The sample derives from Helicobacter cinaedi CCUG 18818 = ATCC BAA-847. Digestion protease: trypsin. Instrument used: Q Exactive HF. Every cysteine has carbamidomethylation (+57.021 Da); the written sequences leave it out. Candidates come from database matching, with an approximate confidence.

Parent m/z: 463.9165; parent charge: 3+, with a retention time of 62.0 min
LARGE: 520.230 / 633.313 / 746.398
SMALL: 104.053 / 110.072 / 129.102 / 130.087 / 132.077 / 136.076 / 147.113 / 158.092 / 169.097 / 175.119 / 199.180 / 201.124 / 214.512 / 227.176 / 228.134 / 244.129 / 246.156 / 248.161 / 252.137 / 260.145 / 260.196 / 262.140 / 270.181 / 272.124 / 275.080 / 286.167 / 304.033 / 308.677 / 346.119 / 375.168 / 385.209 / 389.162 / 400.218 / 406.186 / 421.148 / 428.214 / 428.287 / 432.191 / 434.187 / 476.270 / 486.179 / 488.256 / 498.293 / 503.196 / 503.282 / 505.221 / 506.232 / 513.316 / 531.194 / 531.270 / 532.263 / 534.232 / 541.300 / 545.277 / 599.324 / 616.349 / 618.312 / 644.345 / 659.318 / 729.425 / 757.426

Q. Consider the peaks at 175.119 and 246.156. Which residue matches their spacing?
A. A residue mass of 71.037, that of alanine (A), matches the observed gap of 71.037.

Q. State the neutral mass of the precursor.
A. Result 1388.728 Da; calc: (m/z − 1.00728) × 3.

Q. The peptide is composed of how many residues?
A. 12 residues long.

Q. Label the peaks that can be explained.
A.
ion	m/z
y(1) +R	175.119
y(2) +A	246.156
y(3) +C	406.186
y(4) +N	520.230
y(5) +I	633.313
y(6) +L	746.398
b(2) +MK	260.145
b(3) +D	375.168
b(4) +G	432.191
b(6) +VI	644.345
b(7) +L	757.426
y(1)-NH3	158.092
y(3)-NH3	389.162
a(6)	616.349
int(IL-CO)	199.180
int(IL)	227.176
int(IN)	228.134
int(KD)	244.129
int(GVI)	270.181
int(DGV)	272.124
int(NC)	275.080
int(NCA)	346.119
int(DGVI)	385.209
int(KDGV)	400.218
immonium M	104.053

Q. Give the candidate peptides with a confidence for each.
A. MKDGVILINCAR, almost certain

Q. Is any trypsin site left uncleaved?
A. 1 skipped, after K2.